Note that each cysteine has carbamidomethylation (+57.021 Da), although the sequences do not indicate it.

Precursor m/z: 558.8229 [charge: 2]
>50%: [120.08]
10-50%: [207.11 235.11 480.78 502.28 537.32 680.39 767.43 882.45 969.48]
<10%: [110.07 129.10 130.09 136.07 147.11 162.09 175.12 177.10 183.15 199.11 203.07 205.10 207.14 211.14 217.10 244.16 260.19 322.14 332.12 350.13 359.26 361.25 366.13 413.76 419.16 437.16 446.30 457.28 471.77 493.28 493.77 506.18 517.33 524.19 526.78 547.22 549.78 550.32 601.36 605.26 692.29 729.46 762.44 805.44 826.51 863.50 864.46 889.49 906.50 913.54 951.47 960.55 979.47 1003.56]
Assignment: IPTCK(carb)ITLK, 75%
Assignments:
502.28: y8²⁺
147.11: y1
129.10: y1-H2O
260.19: y2
906.50: y7
493.77: y8-NH3²⁺
1003.56: y8
130.09: y1-NH3
183.15: a2
211.14: b2
493.28: y8-H2O²⁺
361.25: y3

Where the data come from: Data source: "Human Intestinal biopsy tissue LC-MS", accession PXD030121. Biological source: Homo sapiens. Conditions of this sample: material: colon biopsy tissue; clinical group: severe ulcerative colitis; treatment: none (no infliximab history). Protease used: trypsin. Note that the data were acquired on Orbitrap Exploris 480 with HCD fragmentation.